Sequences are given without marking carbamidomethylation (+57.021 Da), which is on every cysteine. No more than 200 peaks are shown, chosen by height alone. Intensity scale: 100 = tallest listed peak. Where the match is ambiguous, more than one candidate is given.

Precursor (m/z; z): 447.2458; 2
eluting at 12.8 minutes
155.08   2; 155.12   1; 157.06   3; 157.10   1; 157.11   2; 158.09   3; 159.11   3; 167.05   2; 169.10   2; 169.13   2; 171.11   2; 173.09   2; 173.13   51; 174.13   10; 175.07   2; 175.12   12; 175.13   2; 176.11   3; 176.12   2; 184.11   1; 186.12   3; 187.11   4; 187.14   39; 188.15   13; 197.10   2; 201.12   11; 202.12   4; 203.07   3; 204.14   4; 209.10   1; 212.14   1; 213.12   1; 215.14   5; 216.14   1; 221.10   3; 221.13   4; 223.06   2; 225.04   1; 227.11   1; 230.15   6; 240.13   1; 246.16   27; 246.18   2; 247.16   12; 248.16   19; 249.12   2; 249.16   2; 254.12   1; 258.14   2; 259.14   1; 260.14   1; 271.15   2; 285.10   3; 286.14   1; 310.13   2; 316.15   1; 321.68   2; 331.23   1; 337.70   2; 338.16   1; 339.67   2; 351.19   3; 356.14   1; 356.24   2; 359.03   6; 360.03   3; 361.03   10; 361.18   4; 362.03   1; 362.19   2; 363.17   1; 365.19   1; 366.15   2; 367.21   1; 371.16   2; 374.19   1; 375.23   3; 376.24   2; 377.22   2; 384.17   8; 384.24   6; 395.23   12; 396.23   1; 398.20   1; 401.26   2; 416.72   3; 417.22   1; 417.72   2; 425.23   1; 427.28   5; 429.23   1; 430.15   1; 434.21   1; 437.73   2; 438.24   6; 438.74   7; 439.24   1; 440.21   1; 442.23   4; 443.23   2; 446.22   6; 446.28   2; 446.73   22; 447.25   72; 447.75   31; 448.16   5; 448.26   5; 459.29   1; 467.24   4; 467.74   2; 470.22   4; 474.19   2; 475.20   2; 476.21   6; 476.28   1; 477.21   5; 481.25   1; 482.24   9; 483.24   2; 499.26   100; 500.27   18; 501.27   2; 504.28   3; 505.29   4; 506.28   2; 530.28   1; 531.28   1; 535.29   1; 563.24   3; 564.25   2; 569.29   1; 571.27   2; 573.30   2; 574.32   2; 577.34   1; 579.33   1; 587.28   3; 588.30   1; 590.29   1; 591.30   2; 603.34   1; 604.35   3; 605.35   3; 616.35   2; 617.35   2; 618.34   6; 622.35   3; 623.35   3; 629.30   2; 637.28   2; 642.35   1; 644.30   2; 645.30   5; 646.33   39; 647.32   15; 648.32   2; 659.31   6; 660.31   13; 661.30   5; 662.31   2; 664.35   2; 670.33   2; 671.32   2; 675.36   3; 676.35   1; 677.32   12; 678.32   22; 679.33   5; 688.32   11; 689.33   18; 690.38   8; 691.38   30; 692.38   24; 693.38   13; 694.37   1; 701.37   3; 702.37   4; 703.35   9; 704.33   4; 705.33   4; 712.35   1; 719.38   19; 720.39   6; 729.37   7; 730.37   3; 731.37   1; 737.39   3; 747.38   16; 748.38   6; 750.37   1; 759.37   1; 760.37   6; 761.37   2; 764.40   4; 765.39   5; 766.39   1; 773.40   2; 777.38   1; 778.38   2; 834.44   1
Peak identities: [(184.11, "b4-NH3++"), (197.10, "b2-NH3"), (230.15, "y2-H2O"), (248.16, "y2"), (249.16, "y2 iso1"), (254.12, "b3-NH3"), (271.15, "b3"), (286.14, "internal-GLD"), (356.24, "a4"), (365.19, "b7-H2O++"), (367.21, "b4-NH3"), (374.19, "b7++"), (377.22, "y3-H2O"), (384.24, "b4"), (395.23, "y3"), (396.23, "y3 iso1"), (438.24, "p-H2O++"), (438.74, "p-NH3++"), (439.24, "p-NH3++ iso1"), (447.25, "p++"), (447.75, "p++ iso1"), (481.25, "b5-H2O"), (482.24, "b5-NH3"), (483.24, "b5-NH3 iso1"), (499.26, "b5"), (500.27, "b5 iso1"), (501.27, "b5 iso2"), (618.34, "a6"), (629.30, "b6-NH3"), (646.33, "b6"), (719.38, "a7"), (720.39, "a7 iso1"), (729.37, "b7-H2O"), (737.39, "y7"), (747.38, "b7"), (748.38, "b7 iso1")]
Top hit: RGGLDFTK, probability 99%
PTMs: none | Molecular formula: C39H64N12O12 | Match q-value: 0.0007 | Measured neutral mass: 892.477 Da | Cleavage: one end was not made by the enzyme | Order taken from the database: none

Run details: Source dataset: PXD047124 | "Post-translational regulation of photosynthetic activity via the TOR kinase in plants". The sample is from Nicotiana benthamiana. Experimental condition: material: leaf; treatment: vehicle (DMSO). Protease: trypsin. The mass spectrometer used was Q Exactive, with HCD as the fragmentation method.